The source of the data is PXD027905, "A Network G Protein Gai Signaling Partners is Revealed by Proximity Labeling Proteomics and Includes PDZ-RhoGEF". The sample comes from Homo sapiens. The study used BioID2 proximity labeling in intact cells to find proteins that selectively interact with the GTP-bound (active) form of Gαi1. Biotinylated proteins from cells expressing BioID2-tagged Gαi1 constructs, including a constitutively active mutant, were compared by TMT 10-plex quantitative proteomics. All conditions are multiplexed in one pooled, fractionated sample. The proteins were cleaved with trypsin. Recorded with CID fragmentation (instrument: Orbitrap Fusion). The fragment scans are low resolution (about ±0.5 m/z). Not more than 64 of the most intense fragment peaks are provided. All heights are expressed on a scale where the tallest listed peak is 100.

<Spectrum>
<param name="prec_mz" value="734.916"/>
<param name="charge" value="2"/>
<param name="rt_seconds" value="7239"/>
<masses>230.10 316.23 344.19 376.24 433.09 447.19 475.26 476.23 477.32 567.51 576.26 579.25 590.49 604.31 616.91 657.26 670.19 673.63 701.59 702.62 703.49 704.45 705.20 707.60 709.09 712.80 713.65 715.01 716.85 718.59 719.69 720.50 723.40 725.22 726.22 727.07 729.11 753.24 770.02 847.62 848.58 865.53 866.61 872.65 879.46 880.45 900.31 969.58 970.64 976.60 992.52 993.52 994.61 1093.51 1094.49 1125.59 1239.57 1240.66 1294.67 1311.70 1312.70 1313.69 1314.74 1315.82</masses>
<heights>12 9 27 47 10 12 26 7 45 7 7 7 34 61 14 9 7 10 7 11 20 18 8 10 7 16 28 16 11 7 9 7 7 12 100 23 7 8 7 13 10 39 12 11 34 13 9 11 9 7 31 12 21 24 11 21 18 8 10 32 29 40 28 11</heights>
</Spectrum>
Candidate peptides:
1. [TMT6plex]-VFQC[Carbamidomethyl]DLTK[TMT6plex] 98%
Modified residues: a TMT 6/10/11-plex tag on the N-terminus, carbamidomethylation on C4 and a TMT 6/10/11-plex tag on K8
Formula: C60[13C]8H111N13[15N]2O18S
Calculated monoisotopic mass: 1467.8161 Da
Bond coverage: 5 of 7
Source protein: tRNA N(3)-cytidine methyltransferase METTL6 (METTL6, Q8TCB7)
Organism: Homo sapiens
Stretches of unproven order: V1-F2, C4-D5
Marked peaks: 376.24 = y1, 477.32 = y2, 576.26 = a3, 590.49 = y3, 604.31 = b3, 726.22 = p-H2O 2+, 865.53 = y5, 866.61 = y5 isotope, 879.46 = b5, 880.45 = b5 isotope, 976.60 = y6-NH3, 992.52 = b6, 993.52 = y6, 1093.51 = b7, 1094.49 = b7 isotope